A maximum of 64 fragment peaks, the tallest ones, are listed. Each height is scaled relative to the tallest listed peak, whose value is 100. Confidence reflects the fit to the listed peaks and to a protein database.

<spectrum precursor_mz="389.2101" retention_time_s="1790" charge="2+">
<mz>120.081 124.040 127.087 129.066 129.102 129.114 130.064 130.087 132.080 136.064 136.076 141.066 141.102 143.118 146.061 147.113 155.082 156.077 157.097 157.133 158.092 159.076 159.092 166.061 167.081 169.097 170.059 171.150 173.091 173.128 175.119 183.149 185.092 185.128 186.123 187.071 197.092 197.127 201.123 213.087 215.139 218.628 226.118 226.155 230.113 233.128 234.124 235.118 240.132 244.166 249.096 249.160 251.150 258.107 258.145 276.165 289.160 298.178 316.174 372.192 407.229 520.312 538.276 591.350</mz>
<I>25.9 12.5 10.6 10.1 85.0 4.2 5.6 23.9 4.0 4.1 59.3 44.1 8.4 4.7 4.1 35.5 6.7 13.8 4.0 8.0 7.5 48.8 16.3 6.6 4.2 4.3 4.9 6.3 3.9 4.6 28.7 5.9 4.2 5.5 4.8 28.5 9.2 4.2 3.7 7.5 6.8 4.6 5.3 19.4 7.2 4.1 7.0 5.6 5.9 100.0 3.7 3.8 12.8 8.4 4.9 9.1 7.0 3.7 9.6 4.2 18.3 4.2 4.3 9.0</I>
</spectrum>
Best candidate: GEALYPK - firm
Formula: C36H56N8O11 | Calculated monoisotopic mass: 776.4069 Da | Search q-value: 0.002
Peak assignments: 147.113 (y1+); 244.166 (y2+); 407.229 (y3+); 520.312 (y4+); 591.350 (y5+); 187.071 (b2+); 258.107 (b3+); 129.102 (y1-H2O+); 130.087 (y1-NH3+); 226.155 (y2-H2O+); 159.076 (a2+); 230.113 (a3+); 157.133 (int. AL-CO); 185.128 (int. AL); 136.076 (Imm-Y)

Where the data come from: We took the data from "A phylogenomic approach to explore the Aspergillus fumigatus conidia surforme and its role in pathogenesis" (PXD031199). Sample conditions: material: conidial surface peptides (trypsin shaving); medium: potato dextrose agar. The proteins had been digested by trypsin. Acquisition was done on Q Exactive HF.